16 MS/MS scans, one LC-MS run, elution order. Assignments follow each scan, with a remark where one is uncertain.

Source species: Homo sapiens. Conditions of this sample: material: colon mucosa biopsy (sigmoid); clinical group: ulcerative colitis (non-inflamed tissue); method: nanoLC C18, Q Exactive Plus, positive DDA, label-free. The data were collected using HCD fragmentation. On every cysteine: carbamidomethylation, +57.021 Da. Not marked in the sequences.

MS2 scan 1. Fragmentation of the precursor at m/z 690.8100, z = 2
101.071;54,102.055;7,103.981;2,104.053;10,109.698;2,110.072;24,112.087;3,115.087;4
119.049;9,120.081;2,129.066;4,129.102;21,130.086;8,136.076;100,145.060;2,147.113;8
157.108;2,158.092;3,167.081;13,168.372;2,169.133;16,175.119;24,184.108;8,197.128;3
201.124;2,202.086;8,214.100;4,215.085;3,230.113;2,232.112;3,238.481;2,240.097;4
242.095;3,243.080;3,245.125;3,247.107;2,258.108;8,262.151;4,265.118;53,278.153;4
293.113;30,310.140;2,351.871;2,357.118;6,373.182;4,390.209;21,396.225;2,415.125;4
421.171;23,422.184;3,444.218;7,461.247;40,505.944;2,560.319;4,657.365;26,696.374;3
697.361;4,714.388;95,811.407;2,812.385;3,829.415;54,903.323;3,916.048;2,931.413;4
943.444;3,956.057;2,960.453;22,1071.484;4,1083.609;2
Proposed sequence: YEQMN(deam)GPVAGASR
Confidence in the match: 90%
Peak labels:
101.071 immonium Q
102.055 immonium E
104.053 immonium M
112.087 immonium R-NH3
129.066 internal-AG
136.076 immonium Y
157.108 y1-H2O
158.092 y1-NH3
169.133 internal-PV-CO
175.119 y1
197.128 internal-PV
230.113 internal-EQ-CO
240.097 internal-EQ-H2O
245.125 y2-NH3
258.108 internal-EQ
262.151 y2
265.118 a2
293.113 b2
373.182 y4-NH3
390.209 y4
396.225 internal-PVAGA
421.171 b3
444.218 y5-NH3
461.247 y5
560.319 y6
657.365 y7
696.374 y8-H2O
697.361 y8-NH3
714.388 y8
811.407 y9-H2O
812.385 y9-NH3
829.415 y9
960.453 y10
1071.484 y11-NH3

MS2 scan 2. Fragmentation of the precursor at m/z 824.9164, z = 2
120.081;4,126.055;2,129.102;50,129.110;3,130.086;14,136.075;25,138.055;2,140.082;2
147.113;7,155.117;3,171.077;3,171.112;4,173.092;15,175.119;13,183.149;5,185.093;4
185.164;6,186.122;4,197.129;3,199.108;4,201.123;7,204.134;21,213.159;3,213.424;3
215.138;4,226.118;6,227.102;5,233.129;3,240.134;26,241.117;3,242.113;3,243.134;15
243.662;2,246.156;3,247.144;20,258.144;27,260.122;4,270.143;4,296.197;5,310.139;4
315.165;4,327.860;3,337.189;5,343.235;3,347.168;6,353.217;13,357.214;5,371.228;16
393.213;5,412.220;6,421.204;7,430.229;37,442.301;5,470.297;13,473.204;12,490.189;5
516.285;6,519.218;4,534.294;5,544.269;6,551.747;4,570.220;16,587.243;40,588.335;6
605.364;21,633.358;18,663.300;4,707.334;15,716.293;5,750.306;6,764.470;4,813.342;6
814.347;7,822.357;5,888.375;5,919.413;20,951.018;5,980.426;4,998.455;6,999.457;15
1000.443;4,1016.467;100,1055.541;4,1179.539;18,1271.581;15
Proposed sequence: KELVYPPDYNPEGK
Confidence in the match: 99%
Peak labels:
129.102 y1-H2O
130.086 y1-NH3
136.075 immonium Y
147.113 y1
185.164 internal-LV-CO
186.122 y2-H2O
199.108 internal-PE-CO
204.134 y2
213.159 internal-LV
215.138 internal-EL-CO
227.102 internal-PE
240.134 b2-H2O
241.117 b2-NH3
243.134 internal-EL
258.144 b2
310.139 internal-PPD
315.165 y3-H2O
343.235 a3
353.217 b3-H2O
371.228 b3
412.220 y4-H2O
430.229 y4
442.301 a4
470.297 b4
473.204 internal-YPPD
490.189 internal-PDYN
544.269 y5
587.243 internal-PPDYN
605.364 a5
633.358 b5
707.334 y6
822.357 y7
919.413 y8
998.455 y9-H2O
1016.467 y9
1179.539 y10

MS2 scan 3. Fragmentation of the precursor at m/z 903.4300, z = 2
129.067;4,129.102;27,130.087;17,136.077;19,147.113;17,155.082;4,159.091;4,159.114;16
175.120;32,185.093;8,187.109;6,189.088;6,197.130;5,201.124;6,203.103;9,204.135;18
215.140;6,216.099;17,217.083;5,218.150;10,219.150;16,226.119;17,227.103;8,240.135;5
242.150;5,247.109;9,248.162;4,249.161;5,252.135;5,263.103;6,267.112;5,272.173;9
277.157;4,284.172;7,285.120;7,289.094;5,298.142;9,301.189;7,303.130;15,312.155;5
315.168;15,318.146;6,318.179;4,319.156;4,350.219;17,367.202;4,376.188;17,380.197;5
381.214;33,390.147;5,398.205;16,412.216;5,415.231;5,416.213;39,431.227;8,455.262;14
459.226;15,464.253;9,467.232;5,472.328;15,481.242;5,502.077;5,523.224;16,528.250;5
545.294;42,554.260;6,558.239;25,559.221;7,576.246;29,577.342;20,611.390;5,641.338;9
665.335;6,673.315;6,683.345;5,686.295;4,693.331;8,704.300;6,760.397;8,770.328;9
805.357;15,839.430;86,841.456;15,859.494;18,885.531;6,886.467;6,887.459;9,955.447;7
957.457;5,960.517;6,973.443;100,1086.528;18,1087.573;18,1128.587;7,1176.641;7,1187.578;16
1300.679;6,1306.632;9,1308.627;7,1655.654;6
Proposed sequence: TTSSQ(deam)LTLPATQCPDGK
Confidence in the match: 95%
Peak labels:
129.102 y1-H2O
130.087 y1-NH3
147.113 y1
185.093 b2-H2O
187.109 y2-NH3
203.103 b2
204.135 y2
390.147 internal-TQC
398.205 y4-H2O
416.213 y4
558.239 y5-H2O
559.221 y5-NH3
576.246 y5
686.295 y6-H2O
704.300 y6
805.357 y7
973.443 y9
1086.528 y10
1187.578 y11

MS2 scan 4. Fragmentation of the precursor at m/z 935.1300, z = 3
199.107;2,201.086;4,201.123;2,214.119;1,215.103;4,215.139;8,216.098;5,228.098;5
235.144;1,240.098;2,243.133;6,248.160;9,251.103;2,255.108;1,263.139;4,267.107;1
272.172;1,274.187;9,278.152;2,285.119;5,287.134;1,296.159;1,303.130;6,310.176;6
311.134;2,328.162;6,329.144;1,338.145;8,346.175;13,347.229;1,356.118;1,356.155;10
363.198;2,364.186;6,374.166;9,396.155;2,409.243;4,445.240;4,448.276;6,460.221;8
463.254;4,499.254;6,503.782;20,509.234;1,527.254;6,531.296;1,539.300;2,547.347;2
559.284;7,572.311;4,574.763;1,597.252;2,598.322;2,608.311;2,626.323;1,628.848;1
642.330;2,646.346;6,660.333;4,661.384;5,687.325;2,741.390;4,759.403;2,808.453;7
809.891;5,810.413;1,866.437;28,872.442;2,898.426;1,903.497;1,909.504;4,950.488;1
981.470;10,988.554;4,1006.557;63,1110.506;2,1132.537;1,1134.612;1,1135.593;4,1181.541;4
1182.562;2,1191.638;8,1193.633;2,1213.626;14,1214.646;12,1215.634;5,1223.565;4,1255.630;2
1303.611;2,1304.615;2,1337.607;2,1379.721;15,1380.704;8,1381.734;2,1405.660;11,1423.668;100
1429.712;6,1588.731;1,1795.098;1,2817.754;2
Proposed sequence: QDGEFSM(ox)DLRTKSTGGAPTFNVTVTK
Confidence in the match: 90%
Peak labels:
216.098 a2
248.160 y2
287.134 internal-TGGA
303.130 internal-STGG
346.175 internal-PTF
347.229 y3
448.276 y4
460.221 internal-PTFN
503.782 y9++
539.300 y10++
547.347 y5
559.284 internal-PTFNV
660.333 internal-PTFNVT
661.384 y6
808.453 y7
909.504 y8
988.554 y9-H2O
1006.557 y9
1134.612 y11
1191.638 y12
1379.721 y14

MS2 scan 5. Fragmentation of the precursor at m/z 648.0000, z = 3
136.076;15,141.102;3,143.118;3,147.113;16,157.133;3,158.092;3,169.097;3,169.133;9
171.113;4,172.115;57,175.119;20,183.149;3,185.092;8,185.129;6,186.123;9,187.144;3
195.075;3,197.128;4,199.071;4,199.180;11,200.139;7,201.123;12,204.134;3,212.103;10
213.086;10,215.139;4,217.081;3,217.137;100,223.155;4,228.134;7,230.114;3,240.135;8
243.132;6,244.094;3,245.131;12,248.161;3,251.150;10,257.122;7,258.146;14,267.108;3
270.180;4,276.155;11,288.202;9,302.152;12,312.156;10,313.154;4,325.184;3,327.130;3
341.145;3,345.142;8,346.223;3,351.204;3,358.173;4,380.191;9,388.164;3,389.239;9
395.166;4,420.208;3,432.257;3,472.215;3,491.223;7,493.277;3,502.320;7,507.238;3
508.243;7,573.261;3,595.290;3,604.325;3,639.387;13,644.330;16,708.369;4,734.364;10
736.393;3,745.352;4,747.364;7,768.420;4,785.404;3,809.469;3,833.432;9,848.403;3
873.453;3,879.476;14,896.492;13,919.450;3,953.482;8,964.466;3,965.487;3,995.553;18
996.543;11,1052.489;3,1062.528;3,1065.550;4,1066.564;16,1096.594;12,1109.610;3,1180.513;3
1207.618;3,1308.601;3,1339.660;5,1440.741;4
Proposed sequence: MIGAQTDQTVQEHLIEK via the M+1 peak
Confidence in the match: 90%
Peak labels:
147.113 y1
217.137 a2
245.131 b2
257.122 internal-GAQ
258.146 y2-H2O
276.155 y2
302.152 b3
327.130 internal-QTD-H2O
345.142 internal-QTD
358.173 internal-GAQT
380.191 internal-EHL
389.239 y3
395.166 internal-QEH
493.277 internal-EHLI
502.320 y4
604.325 y10-NH3++
639.387 y5
768.420 y6
833.432 b15++
896.492 y7
995.553 y8
1096.594 y9
1207.618 y10-NH3
1339.660 y11
1440.741 y12

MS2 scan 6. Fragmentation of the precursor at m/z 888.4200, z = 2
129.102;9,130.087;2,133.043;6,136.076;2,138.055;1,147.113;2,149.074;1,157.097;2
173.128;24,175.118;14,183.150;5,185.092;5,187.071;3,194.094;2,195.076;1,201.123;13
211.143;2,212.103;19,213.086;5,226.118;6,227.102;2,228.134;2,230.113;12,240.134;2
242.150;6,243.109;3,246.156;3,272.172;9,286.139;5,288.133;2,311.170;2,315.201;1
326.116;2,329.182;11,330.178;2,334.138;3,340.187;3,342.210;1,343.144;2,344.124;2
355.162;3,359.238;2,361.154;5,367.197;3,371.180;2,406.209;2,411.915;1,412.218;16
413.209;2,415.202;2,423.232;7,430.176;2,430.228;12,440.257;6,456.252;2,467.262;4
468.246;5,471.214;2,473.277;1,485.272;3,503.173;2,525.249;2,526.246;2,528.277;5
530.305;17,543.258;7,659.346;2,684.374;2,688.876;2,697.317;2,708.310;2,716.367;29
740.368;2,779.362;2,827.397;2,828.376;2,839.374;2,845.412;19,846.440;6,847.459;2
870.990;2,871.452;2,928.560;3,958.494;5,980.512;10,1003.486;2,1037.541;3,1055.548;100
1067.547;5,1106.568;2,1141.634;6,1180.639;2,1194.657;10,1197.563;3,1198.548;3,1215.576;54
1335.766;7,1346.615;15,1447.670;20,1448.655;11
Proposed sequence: SIQTMCPIEGEGNIAR
Confidence in the match: 99%
Peak labels:
133.043 immonium C(cam)
173.128 a2
175.118 y1
183.150 internal-PI-CO
187.071 internal-EG
201.123 b2
211.143 internal-PI
212.103 internal-QT-H2O
228.134 internal-NI
230.113 internal-QT
242.150 internal-IQ
246.156 y2
311.170 b3-H2O
329.182 b3
340.187 internal-PIE
342.210 y3-NH3
343.144 internal-QTM-H2O
359.238 y3
361.154 internal-QTM
412.218 b4-H2O
413.209 b4-NH3
430.228 b4
456.252 y4-NH3
473.277 y4
526.246 internal-PIEGE
528.277 y10++
530.305 y5
543.258 b5-H2O
659.346 y6
716.367 y7
779.362 y14-H2O++
827.397 y8-H2O
828.376 y8-NH3
845.412 y8
958.494 y9
1037.541 y10-H2O
1055.548 y10
1197.563 y11-H2O
1198.548 y11-NH3
1215.576 y11
1346.615 y12
1447.670 y13

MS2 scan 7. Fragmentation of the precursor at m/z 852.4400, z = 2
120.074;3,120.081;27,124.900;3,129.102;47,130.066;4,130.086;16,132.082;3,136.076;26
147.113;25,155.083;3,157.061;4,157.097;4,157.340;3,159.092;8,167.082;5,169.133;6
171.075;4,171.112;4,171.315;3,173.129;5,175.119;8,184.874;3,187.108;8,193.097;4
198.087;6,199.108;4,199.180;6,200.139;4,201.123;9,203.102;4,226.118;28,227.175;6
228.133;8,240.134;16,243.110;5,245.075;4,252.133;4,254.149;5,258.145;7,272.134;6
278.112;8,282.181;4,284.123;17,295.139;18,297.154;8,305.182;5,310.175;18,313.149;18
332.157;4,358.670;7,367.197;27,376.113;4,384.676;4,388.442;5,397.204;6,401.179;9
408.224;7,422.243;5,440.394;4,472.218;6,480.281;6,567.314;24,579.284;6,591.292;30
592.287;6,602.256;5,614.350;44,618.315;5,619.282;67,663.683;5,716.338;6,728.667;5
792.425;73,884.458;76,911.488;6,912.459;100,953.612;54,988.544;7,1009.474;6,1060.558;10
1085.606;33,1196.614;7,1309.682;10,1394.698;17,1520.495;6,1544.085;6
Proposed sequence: RDEAFPPVPQSLGYK
Confidence in the match: 99%
Peak labels:
120.081 immonium F
129.102 y1-H2O
130.086 y1-NH3
136.076 immonium Y
147.113 y1
171.112 internal-LG
173.129 internal-SL-CO
201.123 internal-SL
226.118 internal-PQ
240.134 internal-SLG-H2O
245.075 internal-DE
258.145 internal-SLG
272.134 b2
295.139 internal-PQS-H2O
310.175 y2
313.149 internal-PQS
367.197 y3
401.179 b3
422.243 internal-PVPQ
472.218 b4
480.281 y4
567.314 y5
591.292 a5
602.256 b5-NH3
619.282 b5
716.338 b6
792.425 y7
884.458 a8
912.459 b8
988.544 y9
1085.606 y10
1394.698 b13

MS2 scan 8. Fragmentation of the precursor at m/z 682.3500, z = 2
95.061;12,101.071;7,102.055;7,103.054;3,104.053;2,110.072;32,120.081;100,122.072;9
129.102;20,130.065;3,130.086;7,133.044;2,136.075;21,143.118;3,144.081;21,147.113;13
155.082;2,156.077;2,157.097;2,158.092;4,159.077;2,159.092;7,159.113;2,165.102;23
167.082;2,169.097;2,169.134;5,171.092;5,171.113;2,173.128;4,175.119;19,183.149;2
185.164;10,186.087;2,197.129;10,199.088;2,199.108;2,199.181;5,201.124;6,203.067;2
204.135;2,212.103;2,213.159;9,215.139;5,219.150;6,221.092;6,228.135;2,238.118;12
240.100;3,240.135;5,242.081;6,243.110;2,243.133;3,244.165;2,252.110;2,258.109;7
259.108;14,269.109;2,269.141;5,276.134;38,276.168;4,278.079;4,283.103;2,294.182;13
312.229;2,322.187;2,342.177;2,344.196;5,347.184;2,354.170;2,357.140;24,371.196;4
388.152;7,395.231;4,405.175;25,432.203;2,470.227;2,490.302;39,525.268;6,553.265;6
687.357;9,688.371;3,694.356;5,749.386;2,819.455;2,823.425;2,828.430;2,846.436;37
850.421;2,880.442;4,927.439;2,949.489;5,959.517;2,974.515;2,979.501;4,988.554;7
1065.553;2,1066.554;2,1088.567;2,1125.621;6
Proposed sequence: FQELPGSDPVFK
Confidence in the match: 99%
Peak labels:
101.071 immonium Q
102.055 immonium E
120.081 immonium F
129.102 y1-H2O
130.086 y1-NH3
147.113 y1
259.108 b2-NH3
276.134 b2
294.182 y2
344.196 internal-PVF
357.140 internal-PGSD
371.196 internal-QEL
388.152 b3-NH3
405.175 b3
490.302 y4
553.265 internal-PGSDPV
749.386 y7
828.430 y8-H2O
846.436 y8
959.517 y9
1088.567 y10

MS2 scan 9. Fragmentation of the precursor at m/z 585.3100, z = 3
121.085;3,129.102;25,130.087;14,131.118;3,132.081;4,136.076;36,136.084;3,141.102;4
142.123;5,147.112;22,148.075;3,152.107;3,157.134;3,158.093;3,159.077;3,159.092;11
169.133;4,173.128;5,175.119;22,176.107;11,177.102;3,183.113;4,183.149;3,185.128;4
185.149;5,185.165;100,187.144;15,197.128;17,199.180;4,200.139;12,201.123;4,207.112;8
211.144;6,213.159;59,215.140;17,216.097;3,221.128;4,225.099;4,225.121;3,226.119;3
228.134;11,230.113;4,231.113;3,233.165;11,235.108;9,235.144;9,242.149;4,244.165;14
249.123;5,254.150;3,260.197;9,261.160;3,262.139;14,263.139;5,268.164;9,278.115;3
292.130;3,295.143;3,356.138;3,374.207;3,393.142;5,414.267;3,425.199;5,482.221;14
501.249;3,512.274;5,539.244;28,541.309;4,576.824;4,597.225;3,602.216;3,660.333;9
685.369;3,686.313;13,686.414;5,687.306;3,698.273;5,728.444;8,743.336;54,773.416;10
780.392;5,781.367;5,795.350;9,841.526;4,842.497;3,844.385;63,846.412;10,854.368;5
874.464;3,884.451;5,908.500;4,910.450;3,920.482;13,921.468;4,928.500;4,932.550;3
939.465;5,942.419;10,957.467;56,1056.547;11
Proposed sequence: (ac)-LLRCLVLTGFGGYDK
Confidence in the match: 90%
Peak labels:
129.102 y1-H2O
130.087 y1-NH3
136.076 immonium Y
147.112 y1
262.139 y2
278.115 internal-GGY
393.142 internal-GGYD
425.199 y3
482.221 y4
539.244 y5
686.313 y6
743.336 y7
844.385 y8
939.465 y9-H2O
957.467 y9
1056.547 y10

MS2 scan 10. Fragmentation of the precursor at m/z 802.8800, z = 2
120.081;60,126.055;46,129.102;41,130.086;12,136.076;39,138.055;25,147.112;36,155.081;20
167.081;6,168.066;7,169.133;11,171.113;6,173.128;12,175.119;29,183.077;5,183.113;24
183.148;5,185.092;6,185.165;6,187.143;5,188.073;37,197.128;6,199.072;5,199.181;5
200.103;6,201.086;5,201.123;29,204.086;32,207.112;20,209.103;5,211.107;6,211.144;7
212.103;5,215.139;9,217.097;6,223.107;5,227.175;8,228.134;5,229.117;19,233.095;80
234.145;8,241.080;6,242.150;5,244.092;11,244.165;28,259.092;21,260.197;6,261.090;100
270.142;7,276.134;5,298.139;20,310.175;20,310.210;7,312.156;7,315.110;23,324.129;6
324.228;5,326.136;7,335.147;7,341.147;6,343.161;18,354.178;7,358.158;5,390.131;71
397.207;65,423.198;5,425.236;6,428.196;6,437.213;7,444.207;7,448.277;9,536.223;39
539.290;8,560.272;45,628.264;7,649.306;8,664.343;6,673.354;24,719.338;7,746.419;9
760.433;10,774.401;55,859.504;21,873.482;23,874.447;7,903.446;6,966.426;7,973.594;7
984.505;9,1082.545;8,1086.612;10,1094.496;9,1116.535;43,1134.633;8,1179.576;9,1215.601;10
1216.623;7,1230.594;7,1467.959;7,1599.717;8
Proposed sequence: MEEVDQVTLYSYK
Confidence in the match: 99%
Peak labels:
129.102 y1-H2O
130.086 y1-NH3
136.076 immonium Y
147.112 y1
233.095 a2
261.090 b2
310.175 y2
343.161 internal-VDQ
358.158 internal-EEV
390.131 b3
397.207 y3
444.207 internal-DQVT
560.272 y4
673.354 y5
774.401 y6
984.505 y8-NH3

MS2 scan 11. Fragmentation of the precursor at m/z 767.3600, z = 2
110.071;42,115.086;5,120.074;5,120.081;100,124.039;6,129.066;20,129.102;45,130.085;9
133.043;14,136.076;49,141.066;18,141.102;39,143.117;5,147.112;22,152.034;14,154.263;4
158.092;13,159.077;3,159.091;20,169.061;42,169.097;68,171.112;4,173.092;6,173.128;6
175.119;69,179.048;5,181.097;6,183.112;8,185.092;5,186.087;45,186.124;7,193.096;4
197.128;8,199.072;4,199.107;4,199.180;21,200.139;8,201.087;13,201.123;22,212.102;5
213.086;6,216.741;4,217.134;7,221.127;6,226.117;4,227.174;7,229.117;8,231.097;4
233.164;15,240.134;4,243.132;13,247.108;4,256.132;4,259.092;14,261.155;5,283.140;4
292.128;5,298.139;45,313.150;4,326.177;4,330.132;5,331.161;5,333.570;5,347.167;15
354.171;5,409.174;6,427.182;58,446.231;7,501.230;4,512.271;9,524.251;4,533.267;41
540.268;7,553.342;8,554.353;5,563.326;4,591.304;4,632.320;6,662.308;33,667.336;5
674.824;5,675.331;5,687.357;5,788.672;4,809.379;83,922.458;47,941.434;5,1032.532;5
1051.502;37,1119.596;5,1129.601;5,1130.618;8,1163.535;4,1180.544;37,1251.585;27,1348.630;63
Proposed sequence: GQPAEEIFESVGDR
Confidence in the match: 99%
Peak labels:
120.081 immonium F
141.102 internal-PA-CO
158.092 a2
169.061 b2-NH3
169.097 internal-PA
173.092 internal-AE-CO
175.119 y1
186.087 b2
201.087 internal-AE
226.117 internal-QP
231.097 internal-EE-CO
243.132 internal-EI
259.092 internal-EE
283.140 b3
298.139 internal-PAE
347.167 y3
354.171 b4
427.182 internal-PAEE
446.231 y4
533.267 y5
540.268 internal-PAEEI
662.308 y6
674.824 y12++
675.331 y12++ 13C
809.379 y7
922.458 y8
1051.502 y9
1180.544 y10
1251.585 y11
1348.630 y12

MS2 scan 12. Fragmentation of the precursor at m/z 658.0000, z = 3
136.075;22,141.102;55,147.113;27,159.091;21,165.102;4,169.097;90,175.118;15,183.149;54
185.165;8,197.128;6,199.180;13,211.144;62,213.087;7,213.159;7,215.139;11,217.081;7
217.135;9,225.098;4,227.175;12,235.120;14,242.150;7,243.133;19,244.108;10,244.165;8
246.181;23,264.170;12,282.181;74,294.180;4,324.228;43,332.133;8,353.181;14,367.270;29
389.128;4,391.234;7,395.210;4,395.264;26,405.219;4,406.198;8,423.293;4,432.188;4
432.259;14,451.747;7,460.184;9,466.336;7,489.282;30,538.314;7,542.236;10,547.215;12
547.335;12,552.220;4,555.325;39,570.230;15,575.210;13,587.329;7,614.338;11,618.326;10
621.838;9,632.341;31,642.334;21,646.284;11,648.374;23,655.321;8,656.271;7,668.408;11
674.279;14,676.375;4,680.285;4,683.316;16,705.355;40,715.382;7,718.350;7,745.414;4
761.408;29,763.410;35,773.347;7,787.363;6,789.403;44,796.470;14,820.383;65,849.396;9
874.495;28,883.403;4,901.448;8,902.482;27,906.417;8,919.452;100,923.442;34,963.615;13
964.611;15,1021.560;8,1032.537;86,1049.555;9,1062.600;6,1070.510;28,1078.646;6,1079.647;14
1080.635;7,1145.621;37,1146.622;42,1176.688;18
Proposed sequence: (carb)-AQNGRCPLLVDSEGWVK
Confidence in the match: 90%
Peak labels:
147.113 y1
159.091 immonium W
225.098 b2-H2O
246.181 y2
324.228 internal-PLL
353.181 y6++
389.128 internal-DSEG
423.293 internal-PLLV
432.259 y3
460.184 internal-SEGW
489.282 y4
618.326 y5
621.838 y11++
705.355 y6
820.383 y7
901.448 y8-H2O
919.452 y8
1032.537 y9
1145.621 y10
1146.622 y10 13C
Looks chimeric with: RPPSGFFLFCSEFRPK, 3+, precursor 658.00. Ions: y2 244.165, y4 547.335, b6 642.334, y5 676.375, y6 763.410, b7 789.403, b8 902.482, y7 923.442, b9 1049.555, y8 1070.510

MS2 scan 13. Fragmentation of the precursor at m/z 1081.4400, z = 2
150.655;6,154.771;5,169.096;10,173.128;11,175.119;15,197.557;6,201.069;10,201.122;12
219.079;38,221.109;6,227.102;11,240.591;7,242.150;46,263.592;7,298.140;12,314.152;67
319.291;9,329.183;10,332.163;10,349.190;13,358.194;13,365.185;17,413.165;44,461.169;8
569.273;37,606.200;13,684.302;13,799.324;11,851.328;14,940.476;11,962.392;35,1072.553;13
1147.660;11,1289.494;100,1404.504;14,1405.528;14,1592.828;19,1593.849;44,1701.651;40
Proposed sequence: MSIQPAEDPDDYDDGFSMK via the M+1 peak
Confidence in the match: 90%
Peak labels:
169.096 internal-PA
173.128 internal-SI-CO
201.069 b2-H2O
201.122 internal-SI
219.079 b2
242.150 internal-IQ
298.140 internal-PAE
314.152 b3-H2O
329.183 internal-SIQ
332.163 b3
365.185 y3
413.165 internal-PAED
569.273 y5
606.200 internal-PDDYD
684.302 y6
799.324 y7
851.328 y15++
962.392 y8
1289.494 y11
1701.651 y15

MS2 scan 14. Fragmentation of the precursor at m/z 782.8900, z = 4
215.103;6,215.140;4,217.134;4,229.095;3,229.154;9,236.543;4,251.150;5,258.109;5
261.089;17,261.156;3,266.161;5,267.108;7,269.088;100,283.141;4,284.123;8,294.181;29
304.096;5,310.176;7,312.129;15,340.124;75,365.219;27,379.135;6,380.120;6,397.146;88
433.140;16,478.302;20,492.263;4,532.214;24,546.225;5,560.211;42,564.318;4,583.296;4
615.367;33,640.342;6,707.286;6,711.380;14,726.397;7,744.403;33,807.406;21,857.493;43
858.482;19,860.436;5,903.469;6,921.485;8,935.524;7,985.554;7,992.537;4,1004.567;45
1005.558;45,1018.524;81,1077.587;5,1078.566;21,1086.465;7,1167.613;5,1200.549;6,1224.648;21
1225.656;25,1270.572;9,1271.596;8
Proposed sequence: VWIDVGSRFETEKNN(deam)GAGYFLEHLAFK
Confidence in the match: 65%
Alternative assignments: VWIDVGSRFETEKN(deam)NGAGYFLEHLAFK (confidence 20%)
Peak labels (first sequence):
294.181 y2
365.219 y3
478.302 y4
615.367 y5
726.397 y6-H2O
744.403 y6
857.493 y7
1004.567 y8
1167.613 y9
1224.648 y10
1225.656 y10 13C

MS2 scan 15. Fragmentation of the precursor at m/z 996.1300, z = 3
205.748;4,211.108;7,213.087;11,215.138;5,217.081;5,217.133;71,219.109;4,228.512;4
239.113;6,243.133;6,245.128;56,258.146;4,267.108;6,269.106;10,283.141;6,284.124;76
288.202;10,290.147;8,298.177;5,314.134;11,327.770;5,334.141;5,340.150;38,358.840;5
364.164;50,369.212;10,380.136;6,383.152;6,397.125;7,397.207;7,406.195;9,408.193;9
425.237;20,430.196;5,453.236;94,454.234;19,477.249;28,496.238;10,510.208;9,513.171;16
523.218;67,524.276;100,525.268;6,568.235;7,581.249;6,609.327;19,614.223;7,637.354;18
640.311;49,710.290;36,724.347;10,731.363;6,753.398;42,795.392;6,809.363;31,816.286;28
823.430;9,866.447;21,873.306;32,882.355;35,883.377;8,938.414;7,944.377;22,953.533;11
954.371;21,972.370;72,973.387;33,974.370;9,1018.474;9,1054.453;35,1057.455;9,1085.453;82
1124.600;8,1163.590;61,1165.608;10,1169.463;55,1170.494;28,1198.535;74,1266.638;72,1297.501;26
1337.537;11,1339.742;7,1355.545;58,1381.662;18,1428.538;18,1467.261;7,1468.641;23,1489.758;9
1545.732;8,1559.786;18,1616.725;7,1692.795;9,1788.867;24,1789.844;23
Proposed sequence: HEMDTSN(deam)GVLLPFYDPDTSIIYLCGK
Confidence in the match: 99%
Peak labels:
239.113 a2
267.108 b2
314.134 internal-PDT
364.164 y3
380.136 b3-H2O
408.193 internal-PFY
477.249 y4
513.171 b4
523.218 internal-PFYD
614.223 b5
640.311 y5
753.398 y6
816.286 b7
873.306 b8
944.377 a9
954.371 b9-H2O
972.370 b9
1057.455 a10
1085.453 b10
1198.535 b11
1266.638 y11
1381.662 y12
1788.867 y15

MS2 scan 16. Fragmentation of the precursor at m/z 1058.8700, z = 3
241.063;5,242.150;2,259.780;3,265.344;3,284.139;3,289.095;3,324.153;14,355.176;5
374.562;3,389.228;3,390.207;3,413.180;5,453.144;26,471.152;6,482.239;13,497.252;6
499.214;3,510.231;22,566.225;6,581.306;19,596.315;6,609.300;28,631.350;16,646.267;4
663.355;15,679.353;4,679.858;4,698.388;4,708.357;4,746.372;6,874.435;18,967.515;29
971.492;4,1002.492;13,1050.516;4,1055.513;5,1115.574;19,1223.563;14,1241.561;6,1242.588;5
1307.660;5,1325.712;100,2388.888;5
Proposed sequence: GASAETEPWAAAVPPEWVPIIQQDIQSQR
Confidence in the match: 90%
Peak labels:
242.150 internal-IQ
284.139 internal-PW
324.153 internal-PPE
355.176 internal-PWA
390.207 y3
413.180 internal-EPW
497.252 internal-PWAAA
499.214 b6-H2O
510.231 internal-PPEW
596.315 internal-PWAAAV
609.300 internal-PPEWV
631.350 y5
646.267 b7
663.355 y11++
746.372 y6
874.435 y7
967.515 y16++
1002.492 y8
1115.574 y9
1223.563 b13-H2O
1241.561 b13
1325.712 y11